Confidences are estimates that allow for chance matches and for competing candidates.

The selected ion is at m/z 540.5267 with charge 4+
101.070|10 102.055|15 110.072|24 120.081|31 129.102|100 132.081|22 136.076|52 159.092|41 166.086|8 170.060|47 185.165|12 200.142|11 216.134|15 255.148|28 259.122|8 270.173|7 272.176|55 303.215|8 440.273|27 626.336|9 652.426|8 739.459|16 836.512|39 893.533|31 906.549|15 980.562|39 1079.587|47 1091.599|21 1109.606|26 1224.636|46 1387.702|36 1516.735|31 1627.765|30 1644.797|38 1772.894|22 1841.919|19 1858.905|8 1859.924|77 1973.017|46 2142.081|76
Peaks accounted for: {"101.070": "immonium Q", "102.055": "immonium E", "110.072": "immonium H", "129.102": "y1-H2O", "136.076": "immonium Y", "159.092": "immonium W", "216.134": "internal SK", "270.173": "y4 2+", "272.176": "a2", "303.215": "y2", "440.273": "y3", "626.336": "b5-NH3", "652.426": "y5", "739.459": "y6", "836.512": "y7", "893.533": "y8", "980.562": "y9", "1091.599": "y10-H2O", "1109.606": "y10", "1224.636": "y11", "1387.702": "y12", "1516.735": "y13", "1627.765": "y14-NH3", "1644.797": "y14", "1772.894": "y15", "1841.919": "y16-H2O", "1859.924": "y16", "1973.017": "y17"}
Leading candidate: WISKQEYDESGPSIVHRK
Match confidence: almost certain
Chemical formula: C96H147N27O30
Precursor error: -1.4 ppm
Matched intensity: 74%
Neutral mass: 2158.078 Da

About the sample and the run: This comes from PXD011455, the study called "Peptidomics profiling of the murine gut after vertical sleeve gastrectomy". The sample under study is from Mus musculus. Sample details: extract: 80% acetonitrile supernatant, HLB solid phase extraction, reduced and alkylated peptides. No protease digestion was performed before the peptides were measured. Mass spectrometer used: Q Exactive.